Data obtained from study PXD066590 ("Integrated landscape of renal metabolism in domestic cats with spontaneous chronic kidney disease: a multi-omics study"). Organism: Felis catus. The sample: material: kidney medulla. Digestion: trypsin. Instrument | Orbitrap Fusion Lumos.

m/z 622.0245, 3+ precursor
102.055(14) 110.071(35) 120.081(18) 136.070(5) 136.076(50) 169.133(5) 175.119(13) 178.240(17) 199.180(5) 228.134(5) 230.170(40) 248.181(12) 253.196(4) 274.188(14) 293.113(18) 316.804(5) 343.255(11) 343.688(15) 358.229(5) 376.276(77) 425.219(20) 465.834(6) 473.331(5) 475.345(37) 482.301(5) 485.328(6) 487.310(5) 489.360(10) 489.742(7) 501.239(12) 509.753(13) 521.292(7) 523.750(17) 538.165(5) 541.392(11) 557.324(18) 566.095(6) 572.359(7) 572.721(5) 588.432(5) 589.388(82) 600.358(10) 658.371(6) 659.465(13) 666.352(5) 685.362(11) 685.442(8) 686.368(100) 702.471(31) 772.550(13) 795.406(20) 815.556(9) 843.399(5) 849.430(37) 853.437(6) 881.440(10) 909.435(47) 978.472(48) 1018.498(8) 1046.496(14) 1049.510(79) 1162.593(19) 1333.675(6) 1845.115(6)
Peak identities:
376.276: y1 +K[TMT6plex]
475.345: y2 +V
589.388: y3 +N
702.471: y4 +L
815.556: y5 +L
358.229: b1 +[TMT6plex]-Q
557.324: b3 +AQ
686.368: b4 +E
849.430: b5 +Y
978.472: b6 +E
1049.510: b7 +A
1162.593: b8 +L
572.359: y3-17
685.442: y4-17
658.371: a4
228.134: int LN
293.113: int EY
102.055: immonium E
136.076: immonium Y
230.170: whole tag
Top candidate: [TMT6plex]-QAQEYEALLNVK[TMT6plex] [0.99]
Formula: C78[13C]8H140N18[15N]2O25
Precursor error: +0.5 ppm
Cleavages seen: 10 of 11
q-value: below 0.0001
Residues the ladder does not order: A2-Q3